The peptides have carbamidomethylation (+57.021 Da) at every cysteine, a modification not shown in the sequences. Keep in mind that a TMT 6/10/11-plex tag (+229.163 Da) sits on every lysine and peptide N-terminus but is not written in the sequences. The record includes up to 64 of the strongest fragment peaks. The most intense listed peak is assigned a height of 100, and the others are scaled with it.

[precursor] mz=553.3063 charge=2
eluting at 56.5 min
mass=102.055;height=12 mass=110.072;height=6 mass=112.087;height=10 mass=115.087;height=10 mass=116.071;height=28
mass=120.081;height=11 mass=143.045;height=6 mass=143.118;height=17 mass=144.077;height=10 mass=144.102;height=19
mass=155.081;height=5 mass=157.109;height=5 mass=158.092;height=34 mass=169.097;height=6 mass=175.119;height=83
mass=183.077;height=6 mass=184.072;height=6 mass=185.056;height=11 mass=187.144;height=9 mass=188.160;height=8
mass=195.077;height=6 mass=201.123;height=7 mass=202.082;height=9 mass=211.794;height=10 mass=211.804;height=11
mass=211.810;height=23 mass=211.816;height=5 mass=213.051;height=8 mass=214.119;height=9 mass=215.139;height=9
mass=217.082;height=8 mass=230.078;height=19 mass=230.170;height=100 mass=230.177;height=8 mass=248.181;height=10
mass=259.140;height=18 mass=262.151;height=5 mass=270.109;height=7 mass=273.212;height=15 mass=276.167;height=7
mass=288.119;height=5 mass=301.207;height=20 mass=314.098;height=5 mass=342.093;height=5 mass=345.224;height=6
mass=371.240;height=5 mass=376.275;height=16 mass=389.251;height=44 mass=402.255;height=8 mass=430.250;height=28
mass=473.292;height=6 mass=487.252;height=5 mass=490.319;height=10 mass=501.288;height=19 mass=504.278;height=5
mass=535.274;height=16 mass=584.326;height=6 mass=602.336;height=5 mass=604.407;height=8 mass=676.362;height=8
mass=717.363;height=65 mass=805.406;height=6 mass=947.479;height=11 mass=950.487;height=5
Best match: AEATDLTR
Estimated probability: 99%
Formula: C43[13C]4H81N12[15N]O17; Bonds covered: 7 of 7; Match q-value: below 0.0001; Source protein: Fascetto (feo, Q9VZ62); Residues: 75-82; Measured neutral mass: 1104.598 Da
Ion assignments: {"102.055": "imm. E", "112.087": "imm. R-NH3", "157.109": "y1-H2O", "158.092": "y1-NH3", "175.119": "y1", "187.144": "internal LT-CO", "215.139": "internal LT", "217.082": "internal TD", "230.170": "cleaved tag", "259.140": "y2-NH3", "270.109": "internal ATD-H2O", "273.212": "a1", "276.167": "y2", "288.119": "internal ATD", "301.207": "b1", "371.240": "y3-H2O", "389.251": "y3", "402.255": "a2", "430.250": "b2", "473.292": "a3", "487.252": "y4-NH3", "501.288": "b3", "504.278": "y4", "584.326": "b4-H2O", "602.336": "b4", "676.362": "y6", "717.363": "b5", "805.406": "y7"}

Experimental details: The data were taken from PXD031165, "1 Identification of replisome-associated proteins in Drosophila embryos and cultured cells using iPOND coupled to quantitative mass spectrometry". This one is from Drosophila melanogaster. Recorded for this sample: material: whole embryos; time: 3-5 h after egg laying (post-MZT); extract: iPOND streptavidin pull-down of EdU-labelled nascent chromatin; multiplexed conditions: EdU pulse and thymidine chase replicates. Digestion was done with trypsin. Dissociation method: HCD.